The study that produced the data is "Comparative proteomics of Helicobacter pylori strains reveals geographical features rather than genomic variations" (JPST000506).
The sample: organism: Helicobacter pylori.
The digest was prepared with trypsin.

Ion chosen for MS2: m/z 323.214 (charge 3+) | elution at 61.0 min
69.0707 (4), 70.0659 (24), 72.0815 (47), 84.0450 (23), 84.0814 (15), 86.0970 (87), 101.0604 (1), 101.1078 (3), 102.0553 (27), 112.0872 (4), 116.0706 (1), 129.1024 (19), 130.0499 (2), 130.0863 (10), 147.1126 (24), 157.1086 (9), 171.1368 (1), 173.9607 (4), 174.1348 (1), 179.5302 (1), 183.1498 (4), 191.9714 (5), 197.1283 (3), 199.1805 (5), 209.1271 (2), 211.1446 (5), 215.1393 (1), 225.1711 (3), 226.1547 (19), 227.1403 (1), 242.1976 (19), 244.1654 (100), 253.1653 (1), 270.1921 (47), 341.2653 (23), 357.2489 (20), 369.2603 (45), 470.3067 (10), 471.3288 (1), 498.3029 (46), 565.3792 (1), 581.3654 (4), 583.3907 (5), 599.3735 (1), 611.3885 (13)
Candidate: RLVEILPK (0.99)
Chemical formula: C45H82N12O11 | Theoretical neutral mass: 966.6226 Da | Share of listed intensity explained: 93% | Bond coverage: 6 of 7 | Residues whose order the peaks leave open: R1-L2
Peak identities:
69.0707 4 unknown
70.0659 24 imm. P
72.0815 47 imm. V
84.0450 23 imm. E-H2O
84.0814 15 imm. K-NH3
86.0970 87 imm. L/I
101.0604 1 unknown
101.1078 3 imm. K
102.0553 27 imm. E
112.0872 4 imm. R-NH3
116.0706 1 unknown
129.1024 19 y1-H2O
130.0499 2 unknown
130.0863 10 y1-NH3
147.1126 24 y1
157.1086 9 unknown
171.1368 1 unknown
173.9607 4 unknown
174.1348 1 unknown
179.5302 1 unknown
183.1498 4 LP-CO internal
191.9714 5 unknown
197.1283 3 unknown
199.1805 5 unknown
209.1271 2 unknown
211.1446 5 LP internal
215.1393 1 unknown
225.1711 3 unknown
226.1547 19 y2-H2O
227.1403 1 y2-NH3
242.1976 19 a2
244.1654 100 y2
253.1653 1 b2-NH3
270.1921 47 b2
341.2653 23 a3
357.2489 20 y3
369.2603 45 b3
470.3067 10 a4
471.3288 1 unknown
498.3029 46 b4
565.3792 1 unknown
581.3654 4 y5-H2O
583.3907 5 a5
599.3735 1 y5
611.3885 13 b5